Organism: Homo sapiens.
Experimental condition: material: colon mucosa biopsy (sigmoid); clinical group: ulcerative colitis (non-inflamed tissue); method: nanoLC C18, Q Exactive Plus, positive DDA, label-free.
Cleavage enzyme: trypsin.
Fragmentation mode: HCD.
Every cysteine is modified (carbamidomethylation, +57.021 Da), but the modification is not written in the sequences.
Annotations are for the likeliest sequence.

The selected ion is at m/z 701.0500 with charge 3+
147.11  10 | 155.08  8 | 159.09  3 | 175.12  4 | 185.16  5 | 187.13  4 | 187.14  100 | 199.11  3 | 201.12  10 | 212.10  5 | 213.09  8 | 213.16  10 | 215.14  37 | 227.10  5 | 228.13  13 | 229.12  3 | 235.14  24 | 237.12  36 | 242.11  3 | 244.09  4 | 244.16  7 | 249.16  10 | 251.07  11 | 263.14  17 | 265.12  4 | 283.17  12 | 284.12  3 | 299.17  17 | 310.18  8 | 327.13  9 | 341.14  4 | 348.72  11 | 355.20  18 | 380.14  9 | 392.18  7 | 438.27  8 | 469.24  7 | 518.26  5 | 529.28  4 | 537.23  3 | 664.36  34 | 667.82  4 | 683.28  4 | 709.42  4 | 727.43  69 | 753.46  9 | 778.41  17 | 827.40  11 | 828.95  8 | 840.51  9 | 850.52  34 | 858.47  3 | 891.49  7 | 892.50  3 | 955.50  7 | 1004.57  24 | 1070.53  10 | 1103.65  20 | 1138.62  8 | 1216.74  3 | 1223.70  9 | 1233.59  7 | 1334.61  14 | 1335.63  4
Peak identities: 147.11 y1, 187.14 a2, 212.10 GGP internal, 215.14 b2, 310.18 y2, 327.13 PDN internal, 341.14 NPE internal, 355.20 b4-H2O, 438.27 y3, 469.24 NPEK internal, 518.26 PEKY internal, 664.36 y5, 778.41 y6, 828.95 y15++, 891.49 y7, 1004.57 y8, 1103.65 y9, 1216.74 y10
Assignment: TLASAGGPDNLVLLNPEKYK isolated at M+1
How sure: fairly high, 90%
Calculated mass: 2099.1263 Da
Cleavages seen: 11 of 19
Protein: Alpha-adducin (ADD1, P35611)
Residues: 331-350
Neutral mass: 2100.128 Da (M+1 peak)
Order not fixed by the main ion series: T1-L2, A3-A5, G6-N10, P16-E17